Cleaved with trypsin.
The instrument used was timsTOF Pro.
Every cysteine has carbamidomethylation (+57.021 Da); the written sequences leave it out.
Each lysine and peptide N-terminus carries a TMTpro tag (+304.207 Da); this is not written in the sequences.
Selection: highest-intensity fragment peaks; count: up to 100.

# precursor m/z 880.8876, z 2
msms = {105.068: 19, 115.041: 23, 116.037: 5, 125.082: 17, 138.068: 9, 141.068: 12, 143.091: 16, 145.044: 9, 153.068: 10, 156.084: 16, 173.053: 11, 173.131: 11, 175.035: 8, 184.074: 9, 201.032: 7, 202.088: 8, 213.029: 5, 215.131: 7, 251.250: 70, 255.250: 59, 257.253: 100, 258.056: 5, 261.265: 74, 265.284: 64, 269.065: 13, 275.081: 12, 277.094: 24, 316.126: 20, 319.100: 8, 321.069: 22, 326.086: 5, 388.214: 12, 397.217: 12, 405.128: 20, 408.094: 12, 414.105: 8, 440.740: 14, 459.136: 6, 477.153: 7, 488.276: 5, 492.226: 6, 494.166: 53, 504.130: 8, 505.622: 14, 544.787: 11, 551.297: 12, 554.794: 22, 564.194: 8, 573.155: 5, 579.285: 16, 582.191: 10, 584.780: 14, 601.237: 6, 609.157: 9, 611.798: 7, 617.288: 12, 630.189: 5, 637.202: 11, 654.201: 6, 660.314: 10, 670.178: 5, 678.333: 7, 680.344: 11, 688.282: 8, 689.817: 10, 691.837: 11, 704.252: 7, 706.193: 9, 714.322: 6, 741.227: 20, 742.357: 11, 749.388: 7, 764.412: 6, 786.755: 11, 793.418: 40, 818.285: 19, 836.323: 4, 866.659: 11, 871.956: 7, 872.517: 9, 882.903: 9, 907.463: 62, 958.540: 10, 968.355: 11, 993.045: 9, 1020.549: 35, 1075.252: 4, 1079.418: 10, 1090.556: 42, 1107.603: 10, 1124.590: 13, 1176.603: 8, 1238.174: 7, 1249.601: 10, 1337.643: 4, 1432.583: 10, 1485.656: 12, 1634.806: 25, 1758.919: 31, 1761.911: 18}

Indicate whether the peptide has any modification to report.
No, nothing to report.

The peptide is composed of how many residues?
The peptide is 13 residues long.

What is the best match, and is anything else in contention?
{"NCTLNLSCCGGSN": "almost certain, 99%"}

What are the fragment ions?
y5 at 494.166 | y6 at 654.201 | y7 at 741.227 | y9 at 968.355 | b2 at 579.285 | b3 at 680.344 | b4 at 793.418 | b5 at 907.463 | b6 at 1020.549 | y4-H2O at 316.126 | b7-NH3 at 1090.556 | b8-H2O at 1249.601 | a2 at 551.297 | internal CGG at 275.081

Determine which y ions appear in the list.
y5, y6, y7 and y9.

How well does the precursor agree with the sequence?
The calculated m/z comes out at 880.8879, for an error of -0.3 ppm.

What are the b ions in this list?
b2, b3, b4, b5 and b6.